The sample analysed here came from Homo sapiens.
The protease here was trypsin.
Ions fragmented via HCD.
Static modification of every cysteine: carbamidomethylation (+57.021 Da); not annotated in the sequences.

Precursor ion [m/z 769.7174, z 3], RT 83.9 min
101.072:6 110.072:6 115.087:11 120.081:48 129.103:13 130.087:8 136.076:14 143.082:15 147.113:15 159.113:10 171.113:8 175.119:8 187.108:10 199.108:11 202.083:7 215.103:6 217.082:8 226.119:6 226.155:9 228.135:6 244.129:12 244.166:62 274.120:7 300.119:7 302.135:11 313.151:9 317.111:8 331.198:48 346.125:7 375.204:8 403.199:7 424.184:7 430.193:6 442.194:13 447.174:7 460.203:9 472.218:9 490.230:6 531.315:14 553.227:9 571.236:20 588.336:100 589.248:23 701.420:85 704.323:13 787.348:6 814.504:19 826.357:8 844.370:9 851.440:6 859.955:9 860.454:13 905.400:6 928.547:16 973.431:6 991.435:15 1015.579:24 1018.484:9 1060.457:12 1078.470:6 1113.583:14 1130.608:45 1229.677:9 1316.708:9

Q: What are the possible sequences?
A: AATSEEPTGFSVDSNLLGSLSPK
Match probability: 0.99

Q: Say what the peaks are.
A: a2 115.087, F immonium 120.081, y1-H2O 129.103, y1-NH3 130.087, b2 143.082, y1 147.113, internal-SV-CO 159.113, internal-LG 171.113, internal-SV 187.108, internal-PT 199.108, internal-SN 202.083, internal-VD 215.103, internal-SE 217.082, b3-H2O 226.119, y2-H2O 226.155, internal-NL 228.135, b3 244.129, y2 244.166, internal-SVD 302.135, b4-H2O 313.151, internal-DSN 317.111, y3 331.198, internal-SEE 346.125, internal-PTGF 403.199, internal-DSNL 430.193, b5-H2O 442.194, internal-TSEE 447.174, b5 460.203, internal-PTGFS 490.230, y5 531.315, b6-H2O 571.236, y6 588.336, b6 589.248, y7 701.420, b8 787.348, y8 814.504, b9-H2O 826.357, b9 844.370, y17-NH3^2 851.440, y17^2 859.955, y17^2 M+1 860.454, y9 928.547, b10-H2O 973.431, b10 991.435, y10 1015.579, b11-H2O 1060.457, b11 1078.470, y11-NH3 1113.583, y11 1130.608, y12 1229.677, y13 1316.708

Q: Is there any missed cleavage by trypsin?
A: No.

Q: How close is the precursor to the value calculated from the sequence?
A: theoretical_mz=769.7165; error=+1.1 ppm.

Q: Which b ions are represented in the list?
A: b2, b3, b5, b6, b8, b9, b10 and b11.